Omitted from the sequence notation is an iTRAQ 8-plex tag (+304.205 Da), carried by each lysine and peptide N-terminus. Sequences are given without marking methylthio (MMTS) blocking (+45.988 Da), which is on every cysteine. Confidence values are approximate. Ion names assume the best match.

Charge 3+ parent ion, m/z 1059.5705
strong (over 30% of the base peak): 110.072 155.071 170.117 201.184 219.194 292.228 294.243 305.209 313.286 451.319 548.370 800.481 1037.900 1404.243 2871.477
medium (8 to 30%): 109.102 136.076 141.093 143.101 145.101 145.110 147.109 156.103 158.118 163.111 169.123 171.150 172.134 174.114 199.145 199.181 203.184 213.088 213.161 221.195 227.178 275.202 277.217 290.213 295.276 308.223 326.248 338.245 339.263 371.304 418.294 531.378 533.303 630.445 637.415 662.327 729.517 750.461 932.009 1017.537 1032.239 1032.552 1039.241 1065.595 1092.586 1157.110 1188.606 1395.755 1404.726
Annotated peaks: {"y1": 451.319, "y3": 637.415, "y4": 800.481, "y6": 1065.595, "y6++": 533.303, "b13++": 932.009, "b17++": 1188.606, "b9-NH3": 1404.726, "parent-CH4SO+++": 1037.900, "immonium H": 110.072, "immonium Y": 136.076}
Shortlist: {"M(+15.99)SQLERNIETIINTFHQYSVK at M+1": "medium, 75%", "none of these": "very low, 25%"}

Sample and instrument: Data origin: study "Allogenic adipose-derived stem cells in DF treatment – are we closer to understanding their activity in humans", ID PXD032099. The sample was sourced from Homo sapiens. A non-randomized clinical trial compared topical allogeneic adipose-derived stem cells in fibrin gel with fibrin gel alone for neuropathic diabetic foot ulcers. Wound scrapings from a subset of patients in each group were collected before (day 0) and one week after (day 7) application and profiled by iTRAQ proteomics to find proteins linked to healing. Sample conditions: material: wound scraping; clinical group: neuropathic diabetic foot ulcer. Proteins were cut into peptides with trypsin. Spectra were acquired on Q Exactive. Processing: isotope clusters collapsed and converted to charge 1; other peaks left as measured.